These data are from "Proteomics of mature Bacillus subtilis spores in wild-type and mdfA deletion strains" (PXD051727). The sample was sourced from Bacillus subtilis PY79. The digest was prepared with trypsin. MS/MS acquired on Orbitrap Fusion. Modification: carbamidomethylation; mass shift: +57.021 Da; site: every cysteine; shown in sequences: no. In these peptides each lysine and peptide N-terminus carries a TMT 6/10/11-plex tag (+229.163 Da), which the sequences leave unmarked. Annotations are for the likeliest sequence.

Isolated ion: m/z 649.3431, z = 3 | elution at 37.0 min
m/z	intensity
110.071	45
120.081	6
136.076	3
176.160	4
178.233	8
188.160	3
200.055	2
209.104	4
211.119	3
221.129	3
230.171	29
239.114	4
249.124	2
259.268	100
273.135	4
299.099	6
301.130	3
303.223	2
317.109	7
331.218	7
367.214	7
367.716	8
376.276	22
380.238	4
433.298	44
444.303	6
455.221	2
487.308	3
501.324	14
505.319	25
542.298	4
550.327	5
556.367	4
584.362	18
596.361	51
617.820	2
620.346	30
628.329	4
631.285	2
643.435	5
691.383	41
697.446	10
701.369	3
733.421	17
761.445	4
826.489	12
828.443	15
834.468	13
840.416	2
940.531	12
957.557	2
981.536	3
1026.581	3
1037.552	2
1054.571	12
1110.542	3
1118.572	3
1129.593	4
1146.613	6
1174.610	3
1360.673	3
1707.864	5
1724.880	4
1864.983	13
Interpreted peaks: 376.276 y1 | 505.319 y2 | 620.346 y3 | 691.383 y4 | 828.443 y5 | 331.218 b1 | 444.303 b2 | 501.324 b3 | 761.445 b5 | 1118.572 b8 | 487.308 y2-H2O | 584.362 b4-CH4SO | 697.446 b5-CH4SO | 826.489 b6-CH4SO | 940.531 b7-CH4SO | 1054.571 b8-CH4SO | 303.223 a1 | 110.071 imm H | 230.171 intact tag
Plausible peptides:
  TLGM(+15.99)IENNHADEK - high, 99%
PTMs: oxidation on M4
Formula: C76[13C]8H138N20[15N]2O28S
Calculated monoisotopic mass: 1944.9981 Da
Matched intensity: 45%
Bond coverage: 9 of 12
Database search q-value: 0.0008
Protein match: Probable inactive metalloprotease YmfF (ymfF, O31764)
Location: 230-242
Stretches of unproven order: M4-I5, E6-N8